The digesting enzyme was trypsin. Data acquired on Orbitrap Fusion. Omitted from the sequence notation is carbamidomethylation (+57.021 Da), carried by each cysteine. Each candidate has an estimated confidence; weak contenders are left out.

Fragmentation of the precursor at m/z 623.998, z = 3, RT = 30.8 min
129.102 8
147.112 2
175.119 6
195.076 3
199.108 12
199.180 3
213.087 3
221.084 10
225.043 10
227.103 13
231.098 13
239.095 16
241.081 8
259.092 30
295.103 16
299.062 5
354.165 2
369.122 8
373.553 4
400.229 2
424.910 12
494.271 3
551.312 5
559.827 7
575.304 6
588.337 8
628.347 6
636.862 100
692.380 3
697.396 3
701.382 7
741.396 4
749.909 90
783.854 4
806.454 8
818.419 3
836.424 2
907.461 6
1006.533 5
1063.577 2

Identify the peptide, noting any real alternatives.
1. EEIPEPGPPARPSIPQR, probability 99%

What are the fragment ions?
| m/z | ion |
|---|---|
| 175.119 | y1 +R |
| 400.229 | y3 +PQ |
| 697.396 | y6 +PSI |
| 559.827 | y10(2+) |
| 588.337 | y11(2+) +G |
| 636.862 | y12(2+) +P |
| 701.382 | y13(2+) +E |
| 749.909 | y14(2+) +P |
| 806.454 | y15(2+) +I |
| 259.092 | b2 +EE |
| 551.312 | y10-NH3(2+) |
| 628.347 | y12-NH3(2+) |
| 692.380 | y13-H2O(2+) |
| 741.396 | y14-NH3(2+) |
| 241.081 | b2-H2O |
| 354.165 | b3-H2O |
| 231.098 | a2 |
| 199.108 | int. PE-CO |
| 227.103 | int. PE |

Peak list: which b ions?
b2.

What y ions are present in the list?
y1, y3, y6, y10, y11, y12, y13, y14 and y15.

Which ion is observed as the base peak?
Assignment for m/z 636.862: y12(2+), i.e. the last 12 residues (PGPPARPSIPQR), charge 2+.